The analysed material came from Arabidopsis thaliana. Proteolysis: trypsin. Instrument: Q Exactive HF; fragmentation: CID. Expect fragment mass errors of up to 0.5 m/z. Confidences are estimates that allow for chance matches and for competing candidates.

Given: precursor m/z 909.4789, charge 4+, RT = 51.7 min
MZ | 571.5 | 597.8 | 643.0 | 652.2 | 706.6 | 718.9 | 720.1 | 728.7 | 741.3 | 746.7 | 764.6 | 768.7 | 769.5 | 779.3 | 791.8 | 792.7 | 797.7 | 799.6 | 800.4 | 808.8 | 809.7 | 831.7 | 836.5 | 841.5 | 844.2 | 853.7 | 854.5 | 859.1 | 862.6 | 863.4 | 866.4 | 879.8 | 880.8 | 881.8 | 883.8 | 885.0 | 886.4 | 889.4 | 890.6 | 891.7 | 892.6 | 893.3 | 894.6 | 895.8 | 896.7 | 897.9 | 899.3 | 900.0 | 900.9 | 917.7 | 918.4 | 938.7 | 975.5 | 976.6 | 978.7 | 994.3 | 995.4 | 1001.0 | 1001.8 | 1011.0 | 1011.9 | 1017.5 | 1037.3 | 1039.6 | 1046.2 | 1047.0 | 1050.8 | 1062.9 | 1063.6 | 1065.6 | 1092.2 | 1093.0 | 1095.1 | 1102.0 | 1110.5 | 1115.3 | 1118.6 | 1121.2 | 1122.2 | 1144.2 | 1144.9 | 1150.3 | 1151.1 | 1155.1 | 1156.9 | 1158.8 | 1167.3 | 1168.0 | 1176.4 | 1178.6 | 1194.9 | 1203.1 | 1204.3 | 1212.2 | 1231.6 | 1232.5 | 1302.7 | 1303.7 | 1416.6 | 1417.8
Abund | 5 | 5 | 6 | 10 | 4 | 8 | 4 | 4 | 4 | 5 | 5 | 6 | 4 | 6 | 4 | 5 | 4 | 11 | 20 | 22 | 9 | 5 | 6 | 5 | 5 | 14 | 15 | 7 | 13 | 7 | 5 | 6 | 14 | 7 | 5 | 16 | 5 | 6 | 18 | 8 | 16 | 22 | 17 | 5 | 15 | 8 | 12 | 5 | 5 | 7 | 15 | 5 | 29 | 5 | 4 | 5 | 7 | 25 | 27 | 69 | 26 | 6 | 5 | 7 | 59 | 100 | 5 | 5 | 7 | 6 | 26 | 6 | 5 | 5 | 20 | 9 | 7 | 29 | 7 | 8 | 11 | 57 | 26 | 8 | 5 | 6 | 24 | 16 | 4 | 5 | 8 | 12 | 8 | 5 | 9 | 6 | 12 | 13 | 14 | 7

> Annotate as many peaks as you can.
853.7 y15++, 975.5 y17++, 1011.0 y18++, 1046.2 y19++, 1110.5 y20++, 1167.3 y21++, 1203.1 y22++, 889.4 b9, 1017.5 b10, 1118.6 b11, 1231.6 b12, 1302.7 b13, 1416.6 b14, 892.6 b18-H2O++, 1232.5 b12 isotope

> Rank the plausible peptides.
- TSSSSADRPQTLANKAADQGLVILQSPTVGYFRR, probability 99%

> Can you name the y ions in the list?
y15, y17, y18, y19, y20, y21 and y22.